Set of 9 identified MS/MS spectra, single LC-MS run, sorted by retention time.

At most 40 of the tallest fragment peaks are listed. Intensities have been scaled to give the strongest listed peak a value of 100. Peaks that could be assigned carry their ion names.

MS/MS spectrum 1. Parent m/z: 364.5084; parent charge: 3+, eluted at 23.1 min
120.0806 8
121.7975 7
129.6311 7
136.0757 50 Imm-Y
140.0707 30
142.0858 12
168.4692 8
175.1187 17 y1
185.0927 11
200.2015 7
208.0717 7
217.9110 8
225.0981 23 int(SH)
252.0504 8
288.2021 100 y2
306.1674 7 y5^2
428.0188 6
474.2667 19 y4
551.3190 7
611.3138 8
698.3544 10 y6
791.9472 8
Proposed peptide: ETYSHADIR
Probability: 99%
Cleavages seen: 5 of 8

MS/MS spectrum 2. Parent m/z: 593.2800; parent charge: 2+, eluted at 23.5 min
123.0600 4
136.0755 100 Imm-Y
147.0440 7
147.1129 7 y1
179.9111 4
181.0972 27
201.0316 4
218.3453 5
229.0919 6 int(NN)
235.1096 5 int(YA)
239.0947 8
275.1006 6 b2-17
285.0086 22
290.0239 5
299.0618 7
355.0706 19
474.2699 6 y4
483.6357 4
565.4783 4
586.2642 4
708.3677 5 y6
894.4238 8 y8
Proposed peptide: YQGEYANNVK
Probability: 90%
Cleavages seen: 4 of 9 | Source protein: Probable glucan 1,3-beta-glucosidase A (exgA, Q4WK60)

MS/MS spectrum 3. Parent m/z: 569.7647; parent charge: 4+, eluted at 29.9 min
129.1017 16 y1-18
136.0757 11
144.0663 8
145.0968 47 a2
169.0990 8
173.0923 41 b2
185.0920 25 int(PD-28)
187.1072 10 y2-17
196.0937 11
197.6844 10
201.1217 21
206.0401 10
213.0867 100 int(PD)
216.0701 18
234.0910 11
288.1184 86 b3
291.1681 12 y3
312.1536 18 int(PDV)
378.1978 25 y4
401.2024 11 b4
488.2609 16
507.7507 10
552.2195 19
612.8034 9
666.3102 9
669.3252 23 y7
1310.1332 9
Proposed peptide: TADLPDVPAGGM(+15.99)HSGGGAPGHSSGK
Probability: 90%
Cleavages seen: 6 of 24

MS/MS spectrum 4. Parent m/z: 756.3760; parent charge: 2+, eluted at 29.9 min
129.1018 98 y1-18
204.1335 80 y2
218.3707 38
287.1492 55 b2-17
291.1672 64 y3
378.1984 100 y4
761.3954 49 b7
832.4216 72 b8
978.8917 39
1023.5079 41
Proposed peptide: FRAVASEASSQSSGK
Probability: 90%
Cleavages seen: 5 of 14 | Source protein: Neutral protease 2 homolog AFUA_4G13750 (AFUA_4G13750, Q4WQR6)

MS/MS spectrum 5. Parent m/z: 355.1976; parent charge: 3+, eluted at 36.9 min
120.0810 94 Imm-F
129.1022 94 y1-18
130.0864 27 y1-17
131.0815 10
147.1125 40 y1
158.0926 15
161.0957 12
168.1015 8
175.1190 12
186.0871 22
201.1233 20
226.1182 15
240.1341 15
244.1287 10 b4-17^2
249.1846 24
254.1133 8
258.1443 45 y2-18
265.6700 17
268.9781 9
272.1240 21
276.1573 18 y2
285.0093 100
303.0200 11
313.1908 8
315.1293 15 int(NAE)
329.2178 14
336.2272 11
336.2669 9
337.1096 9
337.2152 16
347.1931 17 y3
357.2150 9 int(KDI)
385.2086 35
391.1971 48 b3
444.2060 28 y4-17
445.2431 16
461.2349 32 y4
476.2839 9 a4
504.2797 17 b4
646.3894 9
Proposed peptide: FKDIVNAEK
Probability: 99%
Cleavages seen: 6 of 8 | Source protein: chitinase (AFUA_3G07160, A4D9F7)

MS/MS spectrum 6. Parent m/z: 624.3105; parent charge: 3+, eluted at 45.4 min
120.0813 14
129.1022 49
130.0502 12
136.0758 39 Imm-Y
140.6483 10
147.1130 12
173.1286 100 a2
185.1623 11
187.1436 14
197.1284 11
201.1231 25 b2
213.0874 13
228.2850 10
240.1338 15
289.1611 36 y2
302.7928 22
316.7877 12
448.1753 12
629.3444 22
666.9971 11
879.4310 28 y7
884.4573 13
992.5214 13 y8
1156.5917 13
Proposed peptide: TVEGVETYISYPKDNR
Probability: 90%
Cleavages seen: 4 of 15 | Source protein: Dienelactone hydrolase family protein (AFUA_6G12740, Q4WLQ0)

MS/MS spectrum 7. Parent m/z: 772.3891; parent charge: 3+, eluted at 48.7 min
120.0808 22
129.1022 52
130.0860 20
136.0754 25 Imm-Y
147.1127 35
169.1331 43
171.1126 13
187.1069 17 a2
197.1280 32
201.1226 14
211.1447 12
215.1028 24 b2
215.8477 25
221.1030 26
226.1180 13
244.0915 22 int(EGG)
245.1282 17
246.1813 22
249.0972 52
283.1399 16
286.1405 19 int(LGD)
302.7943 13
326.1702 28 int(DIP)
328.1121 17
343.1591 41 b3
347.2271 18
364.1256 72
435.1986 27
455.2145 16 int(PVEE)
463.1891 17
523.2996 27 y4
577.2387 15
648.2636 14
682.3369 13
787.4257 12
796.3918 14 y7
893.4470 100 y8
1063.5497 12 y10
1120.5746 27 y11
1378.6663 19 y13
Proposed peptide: VDQLGDIPVEEGGLPASDKYGR
Probability: 90%
Cleavages seen: 8 of 21 | Source protein: Probable carboxypeptidase AFUA_6G06800 (AFUA_6G06800, Q4WNC9)

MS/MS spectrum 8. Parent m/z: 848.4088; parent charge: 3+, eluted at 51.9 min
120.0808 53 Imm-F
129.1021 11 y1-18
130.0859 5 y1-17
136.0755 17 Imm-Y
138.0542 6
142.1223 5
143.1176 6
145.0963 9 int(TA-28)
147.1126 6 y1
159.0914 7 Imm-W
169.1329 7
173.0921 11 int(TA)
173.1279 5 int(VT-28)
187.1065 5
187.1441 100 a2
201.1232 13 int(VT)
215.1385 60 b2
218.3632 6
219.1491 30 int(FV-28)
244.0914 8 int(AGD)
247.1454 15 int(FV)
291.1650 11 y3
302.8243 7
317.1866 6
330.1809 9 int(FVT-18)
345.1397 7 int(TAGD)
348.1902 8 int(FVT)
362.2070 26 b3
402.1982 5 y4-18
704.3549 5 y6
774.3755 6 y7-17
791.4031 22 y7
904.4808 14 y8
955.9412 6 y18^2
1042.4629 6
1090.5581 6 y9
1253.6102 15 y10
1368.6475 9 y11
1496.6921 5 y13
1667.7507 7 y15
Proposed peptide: TIFVTAGDAGNGADYWISRQEGSK
Probability: 99%
Cleavages seen: 13 of 23 | Source protein: N-acetylglucosaminylphosphatidylinositol deacetylase (AFUA_8G00630, Q4WB08)

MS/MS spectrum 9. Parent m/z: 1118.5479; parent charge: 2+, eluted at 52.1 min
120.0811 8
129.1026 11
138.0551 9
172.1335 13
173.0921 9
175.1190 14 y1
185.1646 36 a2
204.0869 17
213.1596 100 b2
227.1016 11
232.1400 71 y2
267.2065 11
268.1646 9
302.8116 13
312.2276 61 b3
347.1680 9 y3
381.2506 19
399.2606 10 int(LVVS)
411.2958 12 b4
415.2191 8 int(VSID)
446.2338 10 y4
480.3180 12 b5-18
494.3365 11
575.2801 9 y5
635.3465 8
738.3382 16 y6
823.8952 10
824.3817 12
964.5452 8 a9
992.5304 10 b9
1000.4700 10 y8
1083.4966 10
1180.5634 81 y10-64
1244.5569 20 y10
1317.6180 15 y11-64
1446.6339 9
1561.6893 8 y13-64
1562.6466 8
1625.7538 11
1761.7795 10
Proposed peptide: VLVVSIDEHPM(+15.99)YVYEVDGR
Probability: 99%
Cleavages seen: 11 of 18

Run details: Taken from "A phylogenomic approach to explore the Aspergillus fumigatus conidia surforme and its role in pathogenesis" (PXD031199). Enzyme used for proteolysis: trypsin. Mass spectrometer used: Q Exactive HF.